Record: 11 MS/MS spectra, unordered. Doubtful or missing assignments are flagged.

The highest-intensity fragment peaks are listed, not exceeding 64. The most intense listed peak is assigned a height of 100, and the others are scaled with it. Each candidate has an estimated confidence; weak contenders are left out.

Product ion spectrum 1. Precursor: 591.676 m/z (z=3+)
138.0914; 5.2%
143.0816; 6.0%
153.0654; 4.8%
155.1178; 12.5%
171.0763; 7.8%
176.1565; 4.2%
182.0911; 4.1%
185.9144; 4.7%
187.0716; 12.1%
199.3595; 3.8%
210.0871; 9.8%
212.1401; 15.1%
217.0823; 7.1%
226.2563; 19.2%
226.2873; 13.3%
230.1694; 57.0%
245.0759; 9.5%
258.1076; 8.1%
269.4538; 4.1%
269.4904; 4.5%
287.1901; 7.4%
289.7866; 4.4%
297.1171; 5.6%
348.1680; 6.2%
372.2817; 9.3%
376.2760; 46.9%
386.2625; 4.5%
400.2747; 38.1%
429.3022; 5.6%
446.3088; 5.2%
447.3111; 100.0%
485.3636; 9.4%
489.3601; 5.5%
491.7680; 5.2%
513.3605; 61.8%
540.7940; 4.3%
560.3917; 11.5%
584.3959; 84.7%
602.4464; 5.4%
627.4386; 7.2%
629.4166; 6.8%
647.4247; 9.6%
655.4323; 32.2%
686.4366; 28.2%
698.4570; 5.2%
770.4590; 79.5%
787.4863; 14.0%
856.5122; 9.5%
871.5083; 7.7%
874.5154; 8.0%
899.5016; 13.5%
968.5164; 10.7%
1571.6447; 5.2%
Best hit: (+229.16)-GILAADESTGS(-18.01)IAK(+229.16), fair; alternatively (+229.16)-GILAADEST(-18.01)GSIAK(+229.16), speculative
Taxon: Homo sapiens
Fragment ions (best match): 376.2760: y1 +K(+229.16), 447.3111: y2 +A, 560.3917: y3 +I, 629.4166: y4 +S(-18.01), 686.4366: y5 +G, 787.4863: y6 +T, 874.5154: y7 +S, 287.1901: b1 +(+229.16)-G, 400.2747: b2 +I, 513.3605: b3 +L, 584.3959: b4 +A, 655.4323: b5 +A, 770.4590: b6 +D, 899.5016: b7 +E, 429.3022: y2-H2O, 856.5122: y7-H2O, 968.5164: b8-H2O, 372.2817: a2, 485.3636: a3, 627.4386: a5, 871.5083: a7, 143.0816: internal AA, 187.0716: internal AD, 217.0823: internal ES, 245.0759: internal DE, 258.1076: internal AAD, 230.1694: tag ion

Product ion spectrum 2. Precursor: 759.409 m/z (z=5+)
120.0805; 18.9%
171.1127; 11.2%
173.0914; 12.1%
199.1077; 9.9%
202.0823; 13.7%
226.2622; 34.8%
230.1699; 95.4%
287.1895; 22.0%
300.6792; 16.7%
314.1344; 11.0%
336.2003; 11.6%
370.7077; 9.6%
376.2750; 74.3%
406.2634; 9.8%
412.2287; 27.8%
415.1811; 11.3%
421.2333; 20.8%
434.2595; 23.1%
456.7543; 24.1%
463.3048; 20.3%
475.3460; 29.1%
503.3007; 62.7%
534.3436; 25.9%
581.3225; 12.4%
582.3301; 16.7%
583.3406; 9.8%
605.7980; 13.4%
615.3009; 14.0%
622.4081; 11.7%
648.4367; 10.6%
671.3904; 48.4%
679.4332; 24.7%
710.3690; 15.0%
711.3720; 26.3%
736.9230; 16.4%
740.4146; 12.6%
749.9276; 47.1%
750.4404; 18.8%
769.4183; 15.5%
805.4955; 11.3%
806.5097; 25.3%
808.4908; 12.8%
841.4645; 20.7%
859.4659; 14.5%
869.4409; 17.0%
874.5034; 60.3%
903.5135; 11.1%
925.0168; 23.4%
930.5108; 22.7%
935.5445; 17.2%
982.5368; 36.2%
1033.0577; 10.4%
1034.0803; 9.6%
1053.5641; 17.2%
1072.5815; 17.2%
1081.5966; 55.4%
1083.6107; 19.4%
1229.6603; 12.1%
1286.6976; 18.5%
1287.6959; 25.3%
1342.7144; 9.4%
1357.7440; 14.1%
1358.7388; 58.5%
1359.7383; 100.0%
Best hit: (+229.16)-ATTPASTANSDVATIPTDTPLK(+229.16)EENEGFVK(+229.16) at M+1, good
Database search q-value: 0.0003 | Taxon: Homo sapiens
Fragment ions: 376.2750: y1 +K(+229.16), 475.3460: y2 +V, 622.4081: y3 +F, 679.4332: y4 +G, 808.4908: y5 +E, 874.5034: y11^2, 583.3406: y11^3, 925.0168: y12^2 +T, 982.5368: y13^2 +D, 1033.0577: y14^2 +T, 1081.5966: y15^2 +P, 503.3007: b3 +(+229.16)-ATT, 671.3904: b5 +PA, 859.4659: b7 +ST, 930.5108: b8 +A, 1072.5815: y15-H2O^2, 740.4146: b6-H2O, 841.4645: b7-H2O, 314.1344: internal PTD, 415.1811: internal PTDT, 120.0805: immonium F, 230.1699: tag ion

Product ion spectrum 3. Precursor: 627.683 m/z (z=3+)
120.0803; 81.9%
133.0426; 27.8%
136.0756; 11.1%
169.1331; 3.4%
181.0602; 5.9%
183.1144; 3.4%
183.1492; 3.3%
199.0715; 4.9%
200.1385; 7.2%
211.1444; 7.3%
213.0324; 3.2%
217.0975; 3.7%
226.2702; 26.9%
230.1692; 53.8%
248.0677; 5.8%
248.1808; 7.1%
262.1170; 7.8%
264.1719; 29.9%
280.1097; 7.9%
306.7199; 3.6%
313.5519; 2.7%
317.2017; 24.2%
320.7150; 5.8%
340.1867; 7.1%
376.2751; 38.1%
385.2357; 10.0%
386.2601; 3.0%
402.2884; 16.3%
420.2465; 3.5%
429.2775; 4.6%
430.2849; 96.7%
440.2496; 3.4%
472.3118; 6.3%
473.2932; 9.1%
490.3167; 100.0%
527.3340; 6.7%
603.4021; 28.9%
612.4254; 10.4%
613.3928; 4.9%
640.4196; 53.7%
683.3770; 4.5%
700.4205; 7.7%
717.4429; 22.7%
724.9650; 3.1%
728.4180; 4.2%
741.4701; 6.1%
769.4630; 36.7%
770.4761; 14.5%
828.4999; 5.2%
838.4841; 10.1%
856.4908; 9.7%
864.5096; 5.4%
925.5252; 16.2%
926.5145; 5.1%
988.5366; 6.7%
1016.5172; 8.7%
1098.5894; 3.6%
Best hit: (+229.16)-SIPLESC(+57.02)FNINK(+229.16) at M+1, firm
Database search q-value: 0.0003 | Taxon: Homo sapiens
Fragment ions: 376.2751: y1 +K(+229.16), 490.3167: y2 +N, 603.4021: y3 +I, 717.4429: y4 +N, 864.5096: y5 +F, 317.2017: b1 +(+229.16)-S, 430.2849: b2 +I, 527.3340: b3 +P, 640.4196: b4 +L, 769.4630: b5 +E, 856.4908: b6 +S, 1016.5172: b7 +C(+57.02), 473.2932: y2-NH3, 700.4205: y4-NH3, 838.4841: b6-H2O, 402.2884: a2, 612.4254: a4, 741.4701: a5, 828.4999: a6, 183.1492: internal IP-CO, 211.1444: internal IP, 248.0677: internal SC(+57.02), 262.1170: internal FN, 340.1867: internal PLE, 120.0803: immonium F, 133.0426: immonium C(cam), 230.1692: tag ion

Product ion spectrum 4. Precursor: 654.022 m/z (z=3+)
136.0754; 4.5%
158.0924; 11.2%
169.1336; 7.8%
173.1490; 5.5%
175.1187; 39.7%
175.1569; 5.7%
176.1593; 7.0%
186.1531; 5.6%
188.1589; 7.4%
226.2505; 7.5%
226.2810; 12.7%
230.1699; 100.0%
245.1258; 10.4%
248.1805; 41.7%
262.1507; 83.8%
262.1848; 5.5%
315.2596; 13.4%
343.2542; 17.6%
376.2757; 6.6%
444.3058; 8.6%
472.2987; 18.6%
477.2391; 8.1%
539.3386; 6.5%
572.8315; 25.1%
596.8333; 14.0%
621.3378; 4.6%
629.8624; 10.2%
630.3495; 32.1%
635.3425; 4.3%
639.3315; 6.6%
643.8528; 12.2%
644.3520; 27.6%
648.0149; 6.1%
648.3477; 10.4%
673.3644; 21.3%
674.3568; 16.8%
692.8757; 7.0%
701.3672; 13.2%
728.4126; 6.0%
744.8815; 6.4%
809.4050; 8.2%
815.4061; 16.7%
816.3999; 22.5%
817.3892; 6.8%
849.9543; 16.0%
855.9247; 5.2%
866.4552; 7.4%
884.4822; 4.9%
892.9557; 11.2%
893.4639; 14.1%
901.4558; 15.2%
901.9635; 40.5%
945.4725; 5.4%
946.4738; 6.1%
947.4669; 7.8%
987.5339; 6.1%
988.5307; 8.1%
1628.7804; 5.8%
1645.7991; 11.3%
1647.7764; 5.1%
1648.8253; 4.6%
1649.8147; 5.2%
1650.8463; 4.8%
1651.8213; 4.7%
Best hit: (+229.16)-LENN(+0.98)DNK(+229.16)PVTNSR, good; alternatively (+229.16)-LEN(+0.98)NDNK(+229.16)PVTNSR, speculative
Fragment ions (best match): 175.1187: y1 +R, 262.1507: y2 +S, 477.2391: y4 +TN, 673.3644: y6 +PV, 572.8315: y8^2 +NK(+229.16), 630.3495: y9^2 +D, 744.8815: y11^2 +NN(+0.98), 809.4050: y12^2 +E, 343.2542: b1 +(+229.16)-L, 472.2987: b2 +E, 701.3672: b4 +NN(+0.98), 816.3999: b5 +D, 644.3520: b7^2 +NK(+229.16), 692.8757: b8^2 +P, 849.9543: b11^2 +VTN, 893.4639: b12^2 +S, 158.0924: y1-NH3, 245.1258: y2-NH3, 621.3378: y9-H2O^2, 635.3425: b7-H2O^2, 315.2596: a1, 444.3058: a2, 648.0149: p-H2O^3, 648.3477: p-NH3^3, 230.1699: tag ion

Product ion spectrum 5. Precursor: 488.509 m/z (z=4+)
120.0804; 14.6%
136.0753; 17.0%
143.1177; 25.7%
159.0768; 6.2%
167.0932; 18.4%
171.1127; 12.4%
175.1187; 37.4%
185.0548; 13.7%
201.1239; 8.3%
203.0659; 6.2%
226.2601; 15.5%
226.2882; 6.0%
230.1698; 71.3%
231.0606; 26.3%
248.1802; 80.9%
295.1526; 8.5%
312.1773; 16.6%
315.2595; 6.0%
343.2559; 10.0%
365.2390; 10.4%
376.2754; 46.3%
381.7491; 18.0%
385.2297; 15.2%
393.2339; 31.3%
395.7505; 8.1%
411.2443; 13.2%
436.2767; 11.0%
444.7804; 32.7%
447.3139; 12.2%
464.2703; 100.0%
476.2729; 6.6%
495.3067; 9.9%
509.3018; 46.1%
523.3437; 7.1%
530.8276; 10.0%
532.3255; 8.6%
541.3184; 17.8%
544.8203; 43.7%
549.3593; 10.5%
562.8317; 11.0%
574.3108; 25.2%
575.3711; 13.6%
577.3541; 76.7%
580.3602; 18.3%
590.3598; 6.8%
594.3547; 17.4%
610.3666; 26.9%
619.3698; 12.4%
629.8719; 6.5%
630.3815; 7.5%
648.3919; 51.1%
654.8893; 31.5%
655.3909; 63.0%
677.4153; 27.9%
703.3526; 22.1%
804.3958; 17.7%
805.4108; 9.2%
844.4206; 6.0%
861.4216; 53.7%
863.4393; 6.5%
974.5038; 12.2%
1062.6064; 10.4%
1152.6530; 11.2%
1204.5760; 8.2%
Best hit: (+229.16)-YAIAVN(+0.98)DLGTEYVHR, fair; alternatively (+229.16)-YAIAVNDLGTEYVHR at M+1, speculative
Taxon: Homo sapiens
Fragment ions (best match): 175.1187: y1 +R, 312.1773: y2 +H, 411.2443: y3 +V, 574.3108: y4 +Y, 703.3526: y5 +E, 804.3958: y6 +T, 861.4216: y7 +G, 974.5038: y8 +L, 393.2339: b1 +(+229.16)-Y, 464.2703: b2 +A, 577.3541: b3 +I, 648.3919: b4 +A, 295.1526: y2-NH3, 630.3815: b4-H2O, 365.2390: a1, 436.2767: a2, 549.3593: a3, 136.0753: immonium Y, 230.1698: tag ion

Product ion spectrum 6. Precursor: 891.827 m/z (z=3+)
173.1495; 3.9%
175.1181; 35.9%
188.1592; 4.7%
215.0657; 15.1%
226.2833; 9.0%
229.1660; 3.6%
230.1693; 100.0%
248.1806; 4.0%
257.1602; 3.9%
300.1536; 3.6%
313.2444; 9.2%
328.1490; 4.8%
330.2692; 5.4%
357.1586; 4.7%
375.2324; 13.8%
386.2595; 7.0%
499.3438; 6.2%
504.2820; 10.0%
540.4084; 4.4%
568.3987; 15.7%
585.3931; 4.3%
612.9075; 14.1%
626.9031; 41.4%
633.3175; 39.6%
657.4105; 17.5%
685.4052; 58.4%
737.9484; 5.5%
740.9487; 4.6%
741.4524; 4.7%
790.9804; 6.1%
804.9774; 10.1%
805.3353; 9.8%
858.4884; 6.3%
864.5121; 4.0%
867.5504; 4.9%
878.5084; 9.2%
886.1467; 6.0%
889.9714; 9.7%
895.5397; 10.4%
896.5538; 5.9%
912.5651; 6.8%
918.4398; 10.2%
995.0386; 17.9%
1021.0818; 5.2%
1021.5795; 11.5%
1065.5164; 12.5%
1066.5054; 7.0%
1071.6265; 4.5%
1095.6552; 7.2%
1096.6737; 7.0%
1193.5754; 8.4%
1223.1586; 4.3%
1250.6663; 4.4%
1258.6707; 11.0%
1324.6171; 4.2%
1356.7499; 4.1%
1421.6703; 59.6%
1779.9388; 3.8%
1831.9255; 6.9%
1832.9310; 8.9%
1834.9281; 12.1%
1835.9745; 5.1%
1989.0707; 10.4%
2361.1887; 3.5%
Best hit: (+229.16)-NLK(+100.02)PIK(+229.16)PMQFLGDEETVR, fair
Fragment ions: 175.1181: y1 +R, 375.2324: y3 +TV, 504.2820: y4 +E, 633.3175: y5 +E, 918.4398: y8 +LGD, 1065.5164: y9 +F, 1193.5754: y10 +Q, 1324.6171: y11 +M, 1421.6703: y12 +P, 889.9714: y13^2 +K(+229.16), 1989.0707: y15 +PI, 995.0386: y15^2, 685.4052: b3 +(+229.16)-NLK(+100.02), 895.5397: b5 +PI, 626.9031: b6^2 +K(+229.16), 740.9487: b8^2 +PM, 804.9774: b9^2 +Q, 878.5084: b10^2 +F, 1021.0818: b13^2 +LGD, 257.1602: y2-NH3, 657.4105: a3, 867.5504: a5, 886.1467: p-NH3^3, 357.1586: internal PMQ, 568.3987: internal PIK(+229.16), 230.1693: tag ion, 741.4524: b8^2 13C, 1021.5795: b13^2 13C

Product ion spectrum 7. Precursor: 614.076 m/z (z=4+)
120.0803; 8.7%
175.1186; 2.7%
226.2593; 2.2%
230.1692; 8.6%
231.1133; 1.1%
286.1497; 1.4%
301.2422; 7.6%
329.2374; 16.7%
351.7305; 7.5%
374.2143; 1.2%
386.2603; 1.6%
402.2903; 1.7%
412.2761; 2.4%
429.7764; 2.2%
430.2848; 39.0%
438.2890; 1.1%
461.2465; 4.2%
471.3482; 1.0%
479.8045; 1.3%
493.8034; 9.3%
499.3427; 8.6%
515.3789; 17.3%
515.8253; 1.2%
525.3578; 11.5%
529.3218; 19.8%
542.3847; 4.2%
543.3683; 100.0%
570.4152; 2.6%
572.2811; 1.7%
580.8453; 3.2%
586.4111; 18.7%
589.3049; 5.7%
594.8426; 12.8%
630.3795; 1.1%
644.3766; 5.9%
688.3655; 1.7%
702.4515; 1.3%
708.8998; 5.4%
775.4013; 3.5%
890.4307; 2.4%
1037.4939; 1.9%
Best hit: (+229.16)-K(+229.16)N(+0.98)GVQAMVEFDSVQSAQR, firm
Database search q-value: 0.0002 | Taxon: Homo sapiens
Fragment ions: 175.1186: y1 +R, 374.2143: y3 +AQ, 461.2465: y4 +S, 589.3049: y5 +Q, 688.3655: y6 +V, 775.4013: y7 +S, 890.4307: y8 +D, 1037.4939: y9 +F, 702.4515: b2 +(+229.16)-K(+229.16)N(+0.98), 351.7305: b2^2, 429.7764: b4^2 +GV, 493.8034: b5^2 +Q, 529.3218: b6^2 +A, 594.8426: b7^2 +M, 644.3766: b8^2 +V, 708.8998: b9^2 +E, 286.1497: y2-NH3, 572.2811: y5-NH3, 120.0803: immonium F, 230.1692: tag ion

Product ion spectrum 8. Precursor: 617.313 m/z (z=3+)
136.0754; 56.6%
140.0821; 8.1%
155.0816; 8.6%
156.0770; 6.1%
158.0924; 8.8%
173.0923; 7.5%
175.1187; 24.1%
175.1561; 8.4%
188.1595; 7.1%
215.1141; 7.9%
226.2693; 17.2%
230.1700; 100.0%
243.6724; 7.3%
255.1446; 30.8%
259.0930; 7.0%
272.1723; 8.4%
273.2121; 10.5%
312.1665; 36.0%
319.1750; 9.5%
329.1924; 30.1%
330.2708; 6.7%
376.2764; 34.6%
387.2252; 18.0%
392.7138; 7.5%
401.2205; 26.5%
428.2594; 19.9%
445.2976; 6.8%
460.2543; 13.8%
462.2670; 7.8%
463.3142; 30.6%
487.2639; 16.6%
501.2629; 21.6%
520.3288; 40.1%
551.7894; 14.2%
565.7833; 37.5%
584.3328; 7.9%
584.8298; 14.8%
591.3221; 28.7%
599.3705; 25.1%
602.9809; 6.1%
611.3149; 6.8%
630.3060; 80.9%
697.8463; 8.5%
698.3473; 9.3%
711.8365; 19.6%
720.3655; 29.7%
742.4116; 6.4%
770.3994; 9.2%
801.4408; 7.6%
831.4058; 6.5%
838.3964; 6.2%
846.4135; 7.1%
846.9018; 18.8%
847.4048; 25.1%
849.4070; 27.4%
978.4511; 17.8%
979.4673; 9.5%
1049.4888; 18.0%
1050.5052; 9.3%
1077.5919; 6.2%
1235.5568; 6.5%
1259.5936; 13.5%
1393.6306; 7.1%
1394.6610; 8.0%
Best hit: (+229.16)-GR(+14.02)GTGEAEEEYVGPR, fair; alternatively (+229.16)-GRGTGE(+14.02)AEEEYVGPR, speculative
Taxon: Homo sapiens
Fragment ions (best match): 175.1187: y1 +R, 272.1723: y2 +P, 329.1924: y3 +G, 428.2594: y4 +V, 591.3221: y5 +Y, 720.3655: y6 +E, 849.4070: y7 +E, 978.4511: y8 +E, 1049.4888: y9 +A, 1235.5568: y11 +GE, 1393.6306: y13 +GT, 801.4408: b6, 401.2205: b6^2, 501.2629: b8^2 +AE, 565.7833: b9^2 +E, 1259.5936: b10 +E, 630.3060: b10^2, 711.8365: b11^2 +Y, 158.0924: y1-NH3, 255.1446: y2-NH3, 312.1665: y3-NH3, 831.4058: y7-H2O, 392.7138: b6-NH3^2, 611.3149: p-H2O^3, 155.0816: internal GP, 259.0930: internal EE, 136.0754: immonium Y, 230.1700: tag ion

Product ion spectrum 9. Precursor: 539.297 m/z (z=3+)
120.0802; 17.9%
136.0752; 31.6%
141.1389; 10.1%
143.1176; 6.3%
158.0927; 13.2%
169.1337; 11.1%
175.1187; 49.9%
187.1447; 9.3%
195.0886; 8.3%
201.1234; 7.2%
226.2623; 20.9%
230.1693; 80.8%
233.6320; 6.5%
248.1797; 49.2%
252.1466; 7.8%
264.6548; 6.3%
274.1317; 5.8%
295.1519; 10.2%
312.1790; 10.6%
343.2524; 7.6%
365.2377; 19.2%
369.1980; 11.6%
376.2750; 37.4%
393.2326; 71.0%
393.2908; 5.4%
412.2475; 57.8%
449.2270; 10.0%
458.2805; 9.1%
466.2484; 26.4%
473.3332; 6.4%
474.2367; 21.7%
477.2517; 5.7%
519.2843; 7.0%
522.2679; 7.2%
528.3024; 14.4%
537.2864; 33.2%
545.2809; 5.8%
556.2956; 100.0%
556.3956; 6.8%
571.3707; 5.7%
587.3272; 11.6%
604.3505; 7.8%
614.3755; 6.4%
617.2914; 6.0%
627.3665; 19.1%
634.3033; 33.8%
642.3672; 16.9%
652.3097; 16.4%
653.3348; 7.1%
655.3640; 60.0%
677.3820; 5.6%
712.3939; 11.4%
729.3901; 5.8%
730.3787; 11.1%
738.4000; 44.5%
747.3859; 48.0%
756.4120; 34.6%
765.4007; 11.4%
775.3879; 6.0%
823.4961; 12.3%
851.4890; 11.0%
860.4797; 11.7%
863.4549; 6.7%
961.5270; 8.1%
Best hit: unidentified

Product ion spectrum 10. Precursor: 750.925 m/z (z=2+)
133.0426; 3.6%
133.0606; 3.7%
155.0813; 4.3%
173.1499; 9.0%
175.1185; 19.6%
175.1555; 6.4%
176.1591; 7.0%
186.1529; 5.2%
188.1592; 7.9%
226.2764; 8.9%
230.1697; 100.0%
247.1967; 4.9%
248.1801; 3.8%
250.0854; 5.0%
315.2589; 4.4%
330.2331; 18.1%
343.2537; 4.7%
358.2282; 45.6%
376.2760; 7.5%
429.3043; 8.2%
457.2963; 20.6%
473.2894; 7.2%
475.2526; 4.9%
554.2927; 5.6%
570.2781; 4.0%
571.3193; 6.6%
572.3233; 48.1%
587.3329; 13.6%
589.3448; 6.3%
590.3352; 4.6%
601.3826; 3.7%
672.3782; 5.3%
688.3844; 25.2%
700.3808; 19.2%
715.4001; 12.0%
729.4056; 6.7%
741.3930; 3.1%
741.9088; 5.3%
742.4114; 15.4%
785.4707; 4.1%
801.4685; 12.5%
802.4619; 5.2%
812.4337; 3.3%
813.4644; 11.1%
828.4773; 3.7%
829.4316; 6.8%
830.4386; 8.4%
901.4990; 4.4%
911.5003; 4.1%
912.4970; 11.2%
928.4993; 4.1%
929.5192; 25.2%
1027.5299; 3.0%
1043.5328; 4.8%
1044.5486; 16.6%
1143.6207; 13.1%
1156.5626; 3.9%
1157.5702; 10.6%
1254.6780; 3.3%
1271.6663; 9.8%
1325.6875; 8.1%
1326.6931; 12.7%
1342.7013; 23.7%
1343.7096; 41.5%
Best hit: (+229.16)-QVDQLTND(-18.01)K(+229.16), good
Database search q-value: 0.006 | Taxon: Homo sapiens
Fragment ions: 376.2760: y1 +K(+229.16), 473.2894: y2 +D(-18.01), 587.3329: y3 +N, 688.3844: y4 +T, 801.4685: y5 +L, 929.5192: y6 +Q, 1044.5486: y7 +D, 1143.6207: y8 +V, 358.2282: b1 +(+229.16)-Q, 457.2963: b2 +V, 572.3233: b3 +D, 700.3808: b4 +Q, 813.4644: b5 +L, 912.4970: y6-NH3, 1027.5299: y7-NH3, 330.2331: a1, 429.3043: a2, 785.4707: a5, 742.4114: p-NH3^2, 230.1697: tag ion

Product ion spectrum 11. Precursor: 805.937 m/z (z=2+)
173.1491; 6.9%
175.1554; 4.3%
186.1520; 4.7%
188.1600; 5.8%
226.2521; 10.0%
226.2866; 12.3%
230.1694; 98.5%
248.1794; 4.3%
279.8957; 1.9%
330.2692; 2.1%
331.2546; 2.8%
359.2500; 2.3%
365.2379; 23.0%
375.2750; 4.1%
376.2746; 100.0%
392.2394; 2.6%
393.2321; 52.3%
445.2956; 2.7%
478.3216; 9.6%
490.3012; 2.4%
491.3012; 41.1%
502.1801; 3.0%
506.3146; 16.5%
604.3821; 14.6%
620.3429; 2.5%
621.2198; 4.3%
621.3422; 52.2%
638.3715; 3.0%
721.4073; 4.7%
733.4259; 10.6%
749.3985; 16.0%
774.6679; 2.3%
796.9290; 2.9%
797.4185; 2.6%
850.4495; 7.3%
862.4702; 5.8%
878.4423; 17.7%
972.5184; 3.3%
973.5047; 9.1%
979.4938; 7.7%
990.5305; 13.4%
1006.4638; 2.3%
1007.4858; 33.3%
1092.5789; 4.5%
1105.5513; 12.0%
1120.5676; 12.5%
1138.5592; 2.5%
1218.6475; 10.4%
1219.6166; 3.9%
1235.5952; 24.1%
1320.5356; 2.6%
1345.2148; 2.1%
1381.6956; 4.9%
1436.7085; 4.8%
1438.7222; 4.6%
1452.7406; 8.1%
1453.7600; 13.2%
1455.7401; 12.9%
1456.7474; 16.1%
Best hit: (+229.16)-YIDQEELN(+0.98)K(+229.16), firm
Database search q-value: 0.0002
Fragment ions: 376.2746: y1 +K(+229.16), 491.3012: y2 +N(+0.98), 604.3821: y3 +L, 733.4259: y4 +E, 862.4702: y5 +E, 990.5305: y6 +Q, 1105.5513: y7 +D, 1218.6475: y8 +I, 393.2321: b1 +(+229.16)-Y, 506.3146: b2 +I, 621.3422: b3 +D, 749.3985: b4 +Q, 878.4423: b5 +E, 1007.4858: b6 +E, 1120.5676: b7 +L, 1235.5952: b8 +N(+0.98), 359.2500: y1-NH3, 972.5184: y6-H2O, 973.5047: y6-NH3, 365.2379: a1, 478.3216: a2, 721.4073: a4, 850.4495: a5, 979.4938: a6, 1092.5789: a7, 796.9290: p-H2O^2, 797.4185: p-NH3^2, 502.1801: internal DQEE, 230.1694: tag ion

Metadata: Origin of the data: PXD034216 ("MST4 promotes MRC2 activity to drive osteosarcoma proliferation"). Taxonomy: Homo sapiens. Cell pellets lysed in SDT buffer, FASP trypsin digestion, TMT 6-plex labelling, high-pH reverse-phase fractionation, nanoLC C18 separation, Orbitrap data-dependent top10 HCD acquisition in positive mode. Experimental condition: strain: SaOS-2; material: osteosarcoma cells; tmt mix: MST4 overexpression and empty vector control, three replicates each. Protease: trypsin. Measured on Orbitrap Fusion (HCD).